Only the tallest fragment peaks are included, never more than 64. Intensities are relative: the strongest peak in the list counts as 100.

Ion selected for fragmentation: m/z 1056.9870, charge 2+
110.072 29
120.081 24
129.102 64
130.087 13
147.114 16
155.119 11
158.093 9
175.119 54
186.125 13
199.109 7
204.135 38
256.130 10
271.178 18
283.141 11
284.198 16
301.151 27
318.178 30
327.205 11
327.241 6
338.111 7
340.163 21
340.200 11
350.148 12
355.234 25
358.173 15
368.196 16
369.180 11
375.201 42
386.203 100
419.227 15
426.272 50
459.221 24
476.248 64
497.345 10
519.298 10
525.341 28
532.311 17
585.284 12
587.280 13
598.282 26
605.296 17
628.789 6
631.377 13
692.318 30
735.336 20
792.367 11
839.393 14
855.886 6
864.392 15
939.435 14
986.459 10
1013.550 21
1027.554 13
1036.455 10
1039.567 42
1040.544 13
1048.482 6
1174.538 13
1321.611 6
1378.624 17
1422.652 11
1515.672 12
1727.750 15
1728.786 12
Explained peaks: 386.203 [b4] | 476.248 [y5] | 129.102 [y1-18] | 375.201 [y4] | 204.135 [y2] | 692.318 [y7] | 318.178 [y3] | 110.072 [immonium H] | 301.151 [y3-17] | 598.282 [b6] | 459.221 [y5-17] | 120.081 [immonium F] | 735.336 [b7] | 271.178 [b3] | 605.296 [y6] | 1378.624 [y13] | 368.196 [b4-18] | 147.114 [y1] | 358.173 [y4-17] | 864.392 [y16^2] | 1727.750 [y16] | 939.435 [b9] | 839.393 [y8] | 186.125 [y2-18] | 130.087 [y1-17] | 1174.538 [y11] | 587.280 [y6-18] | 1515.672 [y14] | 350.148 [internal PDH] | 369.180 [b4-17] | 792.367 [b8] | 986.459 [y9] | 855.886 [y16-17^2] | 1321.611 [y12] | 628.789 [b12-18^2] | 1048.482 [prec-17^2]
Assignment: KAADPDHGFSTFFSETGNGK
Probability correct: 0.99
Elemental formula: C93H133N25O32 | Monoisotopic mass: 2111.9548 Da | Precursor mass error: +2.2 ppm | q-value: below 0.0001 | Organism: Neurospora crassa | Observed mass: 2111.959 Da

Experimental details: Sample organism: Neurospora crassa. The sample: strain: FGSC 2489; genotype: wild type; medium: Vogel's salts, pre-grown on 2% sucrose; treatment: D-galacturonic acid + L-rhamnose; dose: 1 mM each; time: 2 minute. The proteins had been digested by trypsin. The experiment used Q Exactive as its mass spectrometer.